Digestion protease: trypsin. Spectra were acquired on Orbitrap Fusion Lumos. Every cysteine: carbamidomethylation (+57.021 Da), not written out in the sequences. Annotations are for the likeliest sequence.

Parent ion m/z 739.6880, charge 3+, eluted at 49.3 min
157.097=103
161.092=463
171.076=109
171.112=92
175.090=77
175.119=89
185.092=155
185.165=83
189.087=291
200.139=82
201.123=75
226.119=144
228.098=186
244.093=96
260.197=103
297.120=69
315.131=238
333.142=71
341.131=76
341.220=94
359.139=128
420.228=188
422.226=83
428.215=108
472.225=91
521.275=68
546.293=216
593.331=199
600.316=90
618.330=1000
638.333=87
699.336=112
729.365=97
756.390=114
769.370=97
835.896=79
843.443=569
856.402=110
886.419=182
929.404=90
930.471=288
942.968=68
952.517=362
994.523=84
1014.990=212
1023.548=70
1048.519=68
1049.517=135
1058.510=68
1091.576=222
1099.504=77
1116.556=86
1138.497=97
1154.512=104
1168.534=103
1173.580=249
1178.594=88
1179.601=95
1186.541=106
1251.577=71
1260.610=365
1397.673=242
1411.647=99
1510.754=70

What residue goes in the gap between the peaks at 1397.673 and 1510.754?
Subtraction gives 113.081, which matches the residue mass of leucine or isoleucine (L/I) (113.084).

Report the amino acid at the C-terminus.
K = lysine.

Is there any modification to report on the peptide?
Modifications to report: none.

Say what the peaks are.
157.10 internal SP-CO, 161.09 a2, 171.08 b2-H2O, 185.09 internal SP, 189.09 b2, 201.12 internal SI, 226.12 internal PQ, 228.10 b3-H2O, 260.20 y2, 315.13 b4-H2O, 333.14 b4, 341.13 internal PTC-H2O, 359.14 internal PTC, 420.23 y3, 422.23 y7 2+, 428.22 b5-H2O, 472.23 internal PTCI, 521.28 y4, 600.32 y5-H2O, 618.33 y5, 699.34 y12 2+, 729.37 y6-NH3, 835.90 y14 2+, 843.44 y7, 886.42 y15 2+, 930.47 y8, 942.97 y16 2+, 1014.99 y18 2+, 1058.51 y19 2+, 1116.56 y9, 1173.58 y10, 1260.61 y11, 1397.67 y12, 1510.75 y13

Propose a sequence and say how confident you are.
TSGSITCLHSGWSPQPTCIK [0.99]

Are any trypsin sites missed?
No missed cleavages.

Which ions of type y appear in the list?
y2, y3, y4, y5, y7, y8, y9, y10, y11, y12, y13, y14, y15, y16, y18 and y19.